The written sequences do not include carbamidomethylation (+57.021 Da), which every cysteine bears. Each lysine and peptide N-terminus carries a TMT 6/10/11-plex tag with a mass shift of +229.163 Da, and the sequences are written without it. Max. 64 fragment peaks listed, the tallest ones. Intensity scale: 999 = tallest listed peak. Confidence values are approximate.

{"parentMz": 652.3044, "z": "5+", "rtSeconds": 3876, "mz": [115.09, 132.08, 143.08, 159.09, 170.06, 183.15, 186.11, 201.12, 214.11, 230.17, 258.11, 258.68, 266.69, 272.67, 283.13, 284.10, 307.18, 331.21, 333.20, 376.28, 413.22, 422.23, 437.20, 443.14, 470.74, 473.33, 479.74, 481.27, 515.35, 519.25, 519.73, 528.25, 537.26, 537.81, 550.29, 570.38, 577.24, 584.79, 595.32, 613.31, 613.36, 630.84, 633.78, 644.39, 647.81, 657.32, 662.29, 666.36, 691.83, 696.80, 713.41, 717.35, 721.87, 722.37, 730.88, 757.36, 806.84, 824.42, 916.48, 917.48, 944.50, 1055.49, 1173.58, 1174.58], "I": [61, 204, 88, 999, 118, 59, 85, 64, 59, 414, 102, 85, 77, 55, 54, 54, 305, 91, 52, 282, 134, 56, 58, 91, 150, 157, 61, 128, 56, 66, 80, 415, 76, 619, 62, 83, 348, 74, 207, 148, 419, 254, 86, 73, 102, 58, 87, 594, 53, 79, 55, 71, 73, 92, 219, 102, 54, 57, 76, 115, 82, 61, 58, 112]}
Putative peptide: RSAS(+79.97)PDDDLGSSNWEAADLGNEERK (85%)
Mods: phosphorylation on S4; Elemental formula: C126[13C]8H212N37[15N]2O53P; Precursor mass error: -5.6 ppm; Intensity explained: 76%; Cleavages seen: 14 of 24; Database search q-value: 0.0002; Protein: Small acidic protein (SMAP, O00193); Location: 14-38; Organism: Homo sapiens; Order not fixed by the main ion series: R1-A3, S4-D7, S11-W14, G20-E22
Marked peaks: 376.28 -> y1+, 266.69 -> y2++, 331.21 -> y3++, 481.27 -> y6++, 537.81 -> y7++, 595.32 -> y8++, 630.84 -> y9++, 666.36 -> y10++, 730.88 -> y11++, 272.67 -> b3++, 519.73 -> b7++, 577.24 -> b8++, 633.78 -> b9++, 662.29 -> b10++, 515.35 -> y2-NH3+, 644.39 -> y3-NH3+, 944.50 -> y6-NH3+, 721.87 -> y11-H2O++, 722.37 -> y11-NH3++, 613.36 -> b4-H3PO4+, 307.18 -> b4-H3PO4++, 413.22 -> b6-H3PO4++, 470.74 -> b7-H3PO4++, 1055.49 -> b8-H3PO4+, 528.25 -> b8-H3PO4++, 584.79 -> b9-H3PO4++, 613.31 -> b10-H3PO4++, 696.80 -> b11-H2O++, 757.36 -> b13-H3PO4++, 115.09 -> int AA-CO, 143.08 -> int AA, 258.11 -> int AAD, 443.14 -> int PDDD, 159.09 -> imm. W, 230.17 -> cleaved tag

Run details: The sample was sourced from Homo sapiens. The sample: strain: KKU-100; material: biliary tract cancer cells; extract: IMAC phosphopeptide enrichment. Protease: trypsin. Mass spectrometer used: Q Exactive.